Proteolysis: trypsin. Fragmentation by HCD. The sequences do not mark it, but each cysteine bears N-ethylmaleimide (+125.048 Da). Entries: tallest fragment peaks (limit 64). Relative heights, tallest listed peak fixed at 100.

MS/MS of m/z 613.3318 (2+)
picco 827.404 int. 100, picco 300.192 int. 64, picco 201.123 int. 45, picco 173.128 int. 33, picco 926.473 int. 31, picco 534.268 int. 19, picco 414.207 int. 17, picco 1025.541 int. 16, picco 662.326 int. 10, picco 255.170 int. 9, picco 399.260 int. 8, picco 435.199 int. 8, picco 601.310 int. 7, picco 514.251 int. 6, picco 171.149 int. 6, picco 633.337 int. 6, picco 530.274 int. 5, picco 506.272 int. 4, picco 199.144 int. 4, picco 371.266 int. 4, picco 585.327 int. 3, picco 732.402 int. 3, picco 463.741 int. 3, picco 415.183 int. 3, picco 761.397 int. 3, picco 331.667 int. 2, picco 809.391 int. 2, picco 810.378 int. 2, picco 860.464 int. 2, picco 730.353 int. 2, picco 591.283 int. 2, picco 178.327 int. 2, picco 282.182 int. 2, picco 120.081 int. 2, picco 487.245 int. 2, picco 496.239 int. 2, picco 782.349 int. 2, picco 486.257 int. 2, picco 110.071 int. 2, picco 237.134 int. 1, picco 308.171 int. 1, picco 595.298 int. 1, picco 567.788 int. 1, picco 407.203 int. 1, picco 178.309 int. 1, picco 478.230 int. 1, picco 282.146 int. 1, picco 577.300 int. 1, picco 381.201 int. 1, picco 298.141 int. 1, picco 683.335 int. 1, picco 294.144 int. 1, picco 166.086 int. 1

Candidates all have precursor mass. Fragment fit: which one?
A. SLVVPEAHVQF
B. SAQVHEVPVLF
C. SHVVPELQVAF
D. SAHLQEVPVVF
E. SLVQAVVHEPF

A = SLVVPEAHVQF. Number of matched b and y ions: 13 for A, 1 for B, 1 for C, 1 for D and 6 for E.

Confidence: almost certain
Identified fragments: 110.07 [imm H], 120.08 [imm F], 166.09 [y1], 171.15 [int. VV-CO], 173.13 [a2], 199.14 [int. VV], 201.12 [b2], 237.13 [int. HV], 282.18 [b3-H2O], 294.14 [y2], 298.14 [int. PEA], 300.19 [b3], 308.17 [int. AHV], 371.27 [a4], 399.26 [b4], 414.21 [y7^2], 435.20 [int. PEAH], 463.74 [y8^2], 530.27 [y4], 534.27 [int. PEAHV], 601.31 [y5], 662.33 [int. PEAHVQ], 730.35 [y6], 809.39 [y7-H2O], 810.38 [y7-NH3], 827.40 [y7], 926.47 [y8], 1025.54 [y9]